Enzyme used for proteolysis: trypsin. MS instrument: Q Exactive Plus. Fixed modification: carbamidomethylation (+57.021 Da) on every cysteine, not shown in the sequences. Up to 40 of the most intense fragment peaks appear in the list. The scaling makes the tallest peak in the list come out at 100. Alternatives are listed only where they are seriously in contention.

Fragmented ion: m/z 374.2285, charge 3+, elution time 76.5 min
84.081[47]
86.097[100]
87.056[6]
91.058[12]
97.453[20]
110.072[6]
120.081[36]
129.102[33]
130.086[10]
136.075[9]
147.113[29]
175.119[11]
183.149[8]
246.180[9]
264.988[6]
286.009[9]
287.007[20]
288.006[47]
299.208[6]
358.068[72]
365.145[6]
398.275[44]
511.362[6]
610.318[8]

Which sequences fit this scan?
KGLVLSNYVK, confident, 99%

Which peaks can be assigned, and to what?
147.113: y1 | 246.180: y2 | 610.318: y5 | 299.208: b3 | 398.275: b4 | 511.362: b5 | 129.102: y1-H2O | 130.086: y1-NH3 | 365.145: int SNY | 84.081: immonium K-NH3 | 86.097: immonium L/I | 87.056: immonium N | 136.075: immonium Y

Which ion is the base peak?
That's immonium L/I at m/z 86.097, in other words the immonium ion of leucine or isoleucine.

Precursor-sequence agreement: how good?
Calc. m/z 374.2290, error -1.4 ppm.

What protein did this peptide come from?
Osmiophilic body protein G377 (PBANKA_1463000, A0A509B231), residues 1719 to 1728.

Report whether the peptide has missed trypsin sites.
The count is 1, after K1.